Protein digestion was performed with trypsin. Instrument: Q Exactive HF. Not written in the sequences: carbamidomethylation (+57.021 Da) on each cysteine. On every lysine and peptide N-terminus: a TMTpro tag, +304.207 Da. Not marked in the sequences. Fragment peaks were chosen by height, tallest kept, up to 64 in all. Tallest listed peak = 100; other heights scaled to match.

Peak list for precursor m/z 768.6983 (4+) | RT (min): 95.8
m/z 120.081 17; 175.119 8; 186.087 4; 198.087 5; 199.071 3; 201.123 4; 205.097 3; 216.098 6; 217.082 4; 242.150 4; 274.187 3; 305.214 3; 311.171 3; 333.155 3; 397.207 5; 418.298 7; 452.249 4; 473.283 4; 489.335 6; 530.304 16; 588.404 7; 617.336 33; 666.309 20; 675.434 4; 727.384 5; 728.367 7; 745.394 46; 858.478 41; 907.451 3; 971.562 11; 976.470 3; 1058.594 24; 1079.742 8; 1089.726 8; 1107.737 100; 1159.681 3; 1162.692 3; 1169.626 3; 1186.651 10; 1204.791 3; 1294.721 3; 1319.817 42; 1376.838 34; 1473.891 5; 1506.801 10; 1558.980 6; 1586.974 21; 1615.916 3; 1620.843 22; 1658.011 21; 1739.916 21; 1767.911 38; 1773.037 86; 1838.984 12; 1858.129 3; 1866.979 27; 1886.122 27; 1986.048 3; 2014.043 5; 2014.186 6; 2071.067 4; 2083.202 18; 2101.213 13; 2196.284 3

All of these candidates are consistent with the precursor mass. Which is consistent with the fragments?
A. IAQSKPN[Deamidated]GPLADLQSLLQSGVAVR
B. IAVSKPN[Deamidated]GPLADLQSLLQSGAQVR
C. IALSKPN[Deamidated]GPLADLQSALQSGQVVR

Result: B, IAVSKPN[Deamidated]GPLADLQSLLQSGAQVR. The number of matched b and y ions is 5 for A, 25 for B and 4 for C.

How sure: secure, 98%
Fragment matches: 175.119: y1, 198.087: int. QS-H2O, 201.123: int. SL, 216.098: int. QS, 242.150: int. LQ, 274.187: y2, 305.214: intact tag, 397.207: int. PLAD, 418.298: b1, 473.283: y4, 489.335: b2, 530.304: y5, 588.404: b3, 617.336: y6, 675.434: b4, 727.384: y7-H2O, 728.367: y7-NH3, 745.394: y7, 858.478: y8, 971.562: y9, 1058.594: y10, 1079.742: a5, 1089.726: b5-H2O, 1107.737: b5, 1169.626: y11-NH3, 1186.651: y11, 1204.791: b6, 1319.817: b7, 1376.838: b8, 1473.891: b9, 1558.980: a10, 1586.974: b10, 1658.011: b11, 1773.037: b12, 1858.129: a13, 1886.122: b13, 2014.186: b14, 2083.202: b15-H2O, 2101.213: b15, 2196.284: b16-H2O